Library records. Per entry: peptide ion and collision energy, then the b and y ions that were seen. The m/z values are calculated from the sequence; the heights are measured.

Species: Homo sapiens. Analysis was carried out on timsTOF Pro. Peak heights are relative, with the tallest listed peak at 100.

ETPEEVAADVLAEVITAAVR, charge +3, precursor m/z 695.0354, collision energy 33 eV
231.098 67 b2
274.187 29 y2
315.700 54 y6++
328.150 33 b3
345.224 51 y3
365.235 38 y7++
416.262 48 y4
429.756 42 y8++
457.193 84 b4
465.274 37 y9++
517.309 100 y5
521.816 35 y10++
586.235 32 b5
630.393 24 y6
685.304 42 b6
729.462 59 y7
756.341 26 b7
827.378 50 b8
858.504 39 y8
927.004 52 y18++
929.541 33 y9
942.405 41 b9
1041.474 15 b10
1042.625 27 y10
1154.558 33 b11
1225.595 16 b12
1256.721 22 y12
1327.758 27 y13
1354.637 27 b13
1453.706 14 b14

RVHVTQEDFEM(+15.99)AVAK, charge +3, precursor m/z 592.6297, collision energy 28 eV
256.177 49 b2
297.180 48 b5++
361.209 43 b6++
388.255 30 y4
393.236 15 b3
406.205 39 y7++
425.730 56 b7++
483.244 36 b8++
492.304 52 b4
535.291 33 y5
556.778 33 b9++
592.269 34 y10++
593.352 13 b5
621.299 26 b10++
664.333 23 y6
694.817 18 b11++
721.410 4 b6
730.335 21 b12++
779.870 18 b13++
811.402 45 y7
815.388 23 b14++
850.453 25 b7
926.429 100 y8
965.480 28 b8
1055.471 9 y9
1183.530 16 y10

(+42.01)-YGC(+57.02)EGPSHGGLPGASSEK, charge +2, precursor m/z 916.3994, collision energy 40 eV
276.155 81 y2
675.331 100 y7
845.436 30 y9
902.458 23 y10
930.341 77 b8
1039.517 19 y11